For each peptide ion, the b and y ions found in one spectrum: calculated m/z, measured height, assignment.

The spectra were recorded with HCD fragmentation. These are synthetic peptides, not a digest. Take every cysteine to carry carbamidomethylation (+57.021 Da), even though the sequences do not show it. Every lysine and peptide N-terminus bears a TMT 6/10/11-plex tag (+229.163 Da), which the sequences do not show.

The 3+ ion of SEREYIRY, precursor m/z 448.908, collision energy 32
182.081 ... 5073 (y1+)
301.677 ... 4492 (b3++)
317.202 ... 2174 (b1+)
338.182 ... 2463 (y2+)
366.198 ... 3188 (b4++)
446.245 ... 6377 (b2+)
447.730 ... 7827 (b5++)
450.240 ... 3914 (y6++)
451.266 ... 10000 (y3+)
504.272 ... 6377 (b6++)
514.762 ... 1449 (y7++)
614.330 ... 7681 (y4+)
743.372 ... 6230 (y5+)

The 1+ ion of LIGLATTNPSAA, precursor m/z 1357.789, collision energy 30
343.254 ... 3601 (b1+)
345.177 ... 1400 (y4+)
456.338 ... 3999 (b2+)
459.220 ... 300 (y5+)
513.360 ... 3501 (b3+)
560.267 ... 100 (y6+)
626.444 ... 6299 (b4+)
697.481 ... 7202 (b5+)
732.352 ... 200 (y8+)
798.529 ... 5000 (b6+)
899.576 ... 3201 (b7+)
902.458 ... 100 (y10+)
1013.619 ... 10000 (b8+)
1015.542 ... 100 (y11+)
1110.672 ... 300 (b9+)
1197.704 ... 1100 (b10+)
1268.741 ... 800 (b11+)

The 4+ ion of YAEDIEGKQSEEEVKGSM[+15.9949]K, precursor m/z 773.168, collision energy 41
376.276 ... 3899 (y1+)
393.234 ... 3799 (b1+)
464.271 ... 2200 (b2+)
562.349 ... 300 (y6++)
593.313 ... 2100 (b3+)
610.343 ... 500 (y3+)
667.365 ... 600 (y4+)
682.877 ... 2100 (b8++)
691.392 ... 400 (y8++)
708.340 ... 10000 (b4+)
746.906 ... 1400 (b9++)
790.422 ... 700 (b10++)
799.429 ... 1200 (y10++)
808.435 ... 800 (b15+++)
821.424 ... 1700 (b5+)
827.442 ... 400 (b16+++)
833.119 ... 600 (y16+++)
854.943 ... 1500 (b11++)
856.453 ... 500 (b17+++)
905.465 ... 900 (b18+++)
919.465 ... 1400 (b12++)
950.467 ... 2900 (b6+)
983.986 ... 2200 (b13++)
1007.488 ... 700 (b7+)
1033.520 ... 800 (b14++)
1135.119 ... 300 (y14++)
1349.215 ... 800 (y18++)
1357.693 ... 2600 (b18++)

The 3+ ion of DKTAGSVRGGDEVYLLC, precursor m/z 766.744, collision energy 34
179.048 ... 10000 (y1+)
292.133 ... 3601 (y2+)
345.197 ... 900 (b1+)
351.731 ... 100 (b2++)
402.255 ... 100 (b3++)
405.217 ... 100 (y3+)
437.774 ... 200 (b4++)
466.284 ... 100 (b5++)
509.800 ... 200 (b6++)
559.335 ... 200 (b7++)
637.385 ... 400 (b8++)
694.407 ... 200 (b10++)
751.920 ... 3401 (b11++)
816.441 ... 3899 (b12++)
865.976 ... 3000 (b13++)
947.507 ... 3501 (b14++)
1004.049 ... 1300 (b15++)
1060.591 ... 200 (b16++)

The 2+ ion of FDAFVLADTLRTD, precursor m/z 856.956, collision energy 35
235.092 ... 600 (y2+)
377.239 ... 2400 (b1+)
391.194 ... 700 (y3+)
492.266 ... 8101 (b2+)
504.278 ... 700 (y4+)
563.303 ... 3000 (b3+)
605.325 ... 10000 (y5+)
710.371 ... 4399 (b4+)
720.352 ... 700 (y6+)
739.914 ... 1899 (b11++)
790.438 ... 700 (b12++)
791.389 ... 900 (y7+)
809.440 ... 5200 (b5+)
904.473 ... 1400 (y8+)
922.524 ... 2200 (b6+)
993.561 ... 1200 (b7+)
1003.542 ... 1000 (y9+)
1108.588 ... 2700 (b8+)
1150.610 ... 1000 (y10+)
1209.635 ... 300 (b9+)
1221.647 ... 2500 (y11+)
1336.674 ... 800 (y12+)

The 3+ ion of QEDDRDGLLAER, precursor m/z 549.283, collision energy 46
175.119 ... 10000 (y1+)
304.162 ... 700 (y2+)
358.229 ... 2400 (b1+)
375.199 ... 1801 (y3+)
437.217 ... 400 (b5++)
465.262 ... 1400 (y8++)
487.271 ... 1899 (b2+)
488.283 ... 2500 (y4+)
494.730 ... 900 (b6++)
522.775 ... 1200 (y9++)
523.241 ... 1000 (b7++)
579.783 ... 900 (b8++)
580.289 ... 600 (y10++)
601.367 ... 500 (y5+)
602.298 ... 3701 (b3+)
636.325 ... 400 (b9++)
658.388 ... 3999 (y6+)
717.325 ... 1801 (b4+)
773.415 ... 1500 (y7+)
1158.559 ... 100 (b8+)

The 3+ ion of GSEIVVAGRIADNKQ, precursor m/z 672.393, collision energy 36
147.076 ... 500 (y1+)
287.192 ... 1100 (b1+)
367.206 ... 600 (y4++)
374.224 ... 900 (b2+)
503.266 ... 3201 (b3+)
504.334 ... 900 (y2+)
537.317 ... 200 (y7++)
549.827 ... 2600 (b9++)
565.828 ... 300 (y8++)
601.346 ... 1100 (y9++)
606.369 ... 300 (b10++)
616.350 ... 4099 (b4+)
618.377 ... 7700 (y3+)
641.888 ... 500 (b11++)
650.880 ... 1200 (y10++)
699.401 ... 10000 (b12++)
700.415 ... 1899 (y11++)
715.419 ... 4199 (b5+)
733.404 ... 1300 (y4+)
756.423 ... 400 (b13++)
756.957 ... 1000 (y12++)
804.441 ... 1801 (y5+)
814.487 ... 1700 (b6+)
821.478 ... 400 (y13++)
864.994 ... 600 (y14++)
885.524 ... 700 (b7+)
917.525 ... 1000 (y6+)
942.546 ... 300 (b8+)
1130.648 ... 100 (y8+)
1201.685 ... 100 (y9+)
1300.753 ... 100 (y10+)
1397.795 ... 100 (b12+)

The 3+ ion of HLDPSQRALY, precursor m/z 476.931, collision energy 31
182.081 ... 1200 (y1+)
184.118 ... 800 (b1++)
240.660 ... 400 (b2++)
295.165 ... 100 (y2+)
298.174 ... 9902 (b3++)
346.700 ... 100 (b4++)
367.229 ... 7700 (b1+)
417.727 ... 2300 (y7++)
480.313 ... 1500 (b2+)
522.303 ... 700 (y4+)
532.296 ... 900 (b7++)
567.815 ... 1200 (b8++)
595.340 ... 8101 (b3+)
624.357 ... 1000 (b9++)
650.362 ... 2300 (y5+)
737.394 ... 4500 (y6+)
779.425 ... 100 (b5+)
834.447 ... 10000 (y7+)
949.474 ... 400 (y8+)

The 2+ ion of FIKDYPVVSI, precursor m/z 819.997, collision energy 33
132.102 ... 101 (y1+)
219.134 ... 909 (y2+)
318.202 ... 303 (y3+)
377.239 ... 707 (b1+)
490.323 ... 404 (b2+)
514.324 ... 606 (y5+)
563.339 ... 4645 (b5++)
611.865 ... 3232 (b6++)
661.400 ... 10000 (b7++)
677.387 ... 404 (y6+)
710.934 ... 7071 (b8++)
754.450 ... 2019 (b9++)
847.581 ... 101 (b3+)
962.608 ... 707 (b4+)
1125.671 ... 505 (b5+)
1149.672 ... 101 (y8+)
1262.756 ... 101 (y9+)
1321.792 ... 202 (b7+)

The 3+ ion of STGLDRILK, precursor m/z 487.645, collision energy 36
317.202 ... 1200 (b1+)
376.276 ... 8999 (y1+)
379.776 ... 6499 (y4++)
418.250 ... 900 (b2+)
430.245 ... 3301 (b6++)
475.271 ... 4500 (b3+)
486.787 ... 700 (b7++)
489.360 ... 10000 (y2+)
522.342 ... 900 (y7++)
543.329 ... 800 (b8++)
572.866 ... 1100 (y8++)
588.355 ... 4299 (b4+)
602.444 ... 5000 (y3+)
703.382 ... 6899 (b5+)

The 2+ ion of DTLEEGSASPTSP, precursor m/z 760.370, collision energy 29
116.071 ... 2600 (y1+)
203.103 ... 4299 (y2+)
304.150 ... 600 (y3+)
345.197 ... 4700 (b1+)
401.203 ... 4900 (y4+)
446.245 ... 300 (b2+)
488.235 ... 600 (y5+)
559.329 ... 1000 (b3+)
688.371 ... 1700 (b4+)
817.414 ... 1400 (b5+)
874.436 ... 1300 (b6+)
961.468 ... 1500 (b7+)
1032.505 ... 3101 (b8+)
1119.537 ... 10000 (b9+)
1317.637 ... 600 (b11+)
1404.669 ... 500 (b12+)

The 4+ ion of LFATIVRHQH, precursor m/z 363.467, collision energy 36
156.077 ... 4399 (y1+)
284.135 ... 300 (y2+)
338.686 ... 800 (y5++)
343.254 ... 10000 (b1+)
395.228 ... 600 (y6++)
421.194 ... 200 (y3+)
445.751 ... 400 (y7++)
481.270 ... 100 (y8++)
490.323 ... 4500 (b2+)
561.360 ... 1200 (b3+)
577.295 ... 600 (y4+)
662.407 ... 100 (b4+)
676.364 ... 1100 (y5+)
789.448 ... 300 (y6+)

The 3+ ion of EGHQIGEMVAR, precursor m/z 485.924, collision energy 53
175.119 ... 4714 (y1+)
246.156 ... 1000 (y2+)
277.150 ... 1285 (b3++)
341.180 ... 714 (b4++)
345.224 ... 571 (y3+)
359.213 ... 8286 (b1+)
416.234 ... 10000 (b2+)
476.265 ... 857 (y4+)
553.293 ... 1857 (b3+)
662.329 ... 714 (y6+)
775.413 ... 143 (y7+)